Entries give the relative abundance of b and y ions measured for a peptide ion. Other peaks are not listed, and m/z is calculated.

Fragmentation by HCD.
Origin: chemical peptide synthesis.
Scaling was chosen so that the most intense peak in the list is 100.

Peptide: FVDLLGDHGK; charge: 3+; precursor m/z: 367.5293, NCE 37
147.113/6 y1
171.100/2 y3++
204.134/44 y2
247.144/17 b2
257.124/2 y5++
313.666/5 y6++
341.193/100 y3
362.171/22 b3
456.220/12 y4
513.242/69 y5
626.326/52 y6
739.410/7 y7
854.437/6 y8

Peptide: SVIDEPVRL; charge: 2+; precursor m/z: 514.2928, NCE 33
187.108/38 b2
288.203/5 y2
300.192/3 b3
387.271/1 y3
415.219/2 b4
421.243/2 y7++
484.324/56 y4
613.367/63 y5
728.394/100 y6
841.478/85 y7

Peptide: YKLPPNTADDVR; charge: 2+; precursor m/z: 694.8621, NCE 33
175.119/14 y1
274.187/48 y2
292.166/31 b2
389.214/10 y3
405.250/33 b3
444.215/11 y8++
492.741/78 y9++
549.283/3 y10++
676.326/9 y6
790.369/5 y7
887.422/26 y8
984.474/100 y9
1097.559/21 y10
1115.537/3 b10

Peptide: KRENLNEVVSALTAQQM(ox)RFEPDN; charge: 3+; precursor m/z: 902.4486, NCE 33
133.061/10 y1
248.088/17 y2
285.203/2 b2
345.140/100 y3
378.212/3 b6++
414.246/2 b3
442.733/21 b7++
492.267/26 b8++
541.801/9 b9++
585.317/8 b10++
620.836/13 b11++
641.373/4 b5
677.378/5 b12++
727.902/2 b13++
755.416/5 b6
763.420/3 b14++
777.353/6 y6
827.450/2 b15++
884.458/16 b7
924.388/4 y7
983.527/10 b8
1043.047/3 b18++
1052.447/5 y8
1082.595/7 b9
1169.627/1 b10
1180.505/5 y9
1181.103/20 b20++
1240.664/5 b11
1251.542/5 y10
1352.590/3 y11
1353.749/2 b12

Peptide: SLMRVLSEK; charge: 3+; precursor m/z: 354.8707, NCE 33
147.113/100 y1
201.123/22 b2
244.636/4 b4++
276.155/13 y2
363.187/28 y3
366.224/8 y6++
431.744/81 y7++
476.271/12 y4
488.265/20 b4
575.340/7 y5
587.333/53 b5
700.417/9 b6
731.441/5 y6
862.482/4 y7

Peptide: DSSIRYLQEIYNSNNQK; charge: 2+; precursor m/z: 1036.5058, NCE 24
147.113/2 y1
275.171/5 y2
389.214/9 y3
503.257/8 y4
559.283/6 b5
590.289/13 y5
704.332/18 y6
835.431/15 b7
867.396/24 y7
935.476/5 y15++
963.453/35 b16++
978.992/100 y16++
980.480/12 y8
1092.532/21 b9
1109.522/5 y9
1205.616/29 b10
1368.679/15 b11
1482.722/9 b12
1683.797/5 b14

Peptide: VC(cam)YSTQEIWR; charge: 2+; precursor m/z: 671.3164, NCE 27
175.119/6 y1
260.106/62 b2
361.198/13 y2
423.170/7 b3
474.282/7 y3
510.202/2 b4
541.767/2 y8++
603.325/10 y4
621.782/18 y9++
731.383/11 y5
832.431/19 y6
919.463/53 y7
1082.526/100 y8
1242.557/5 y9

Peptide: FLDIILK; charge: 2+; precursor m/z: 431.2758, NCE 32
147.113/30 y1
260.197/67 y2
261.160/14 b2
373.281/30 y3
376.187/17 b3
486.365/23 y4
489.271/4 b4
601.392/100 y5
714.476/56 y6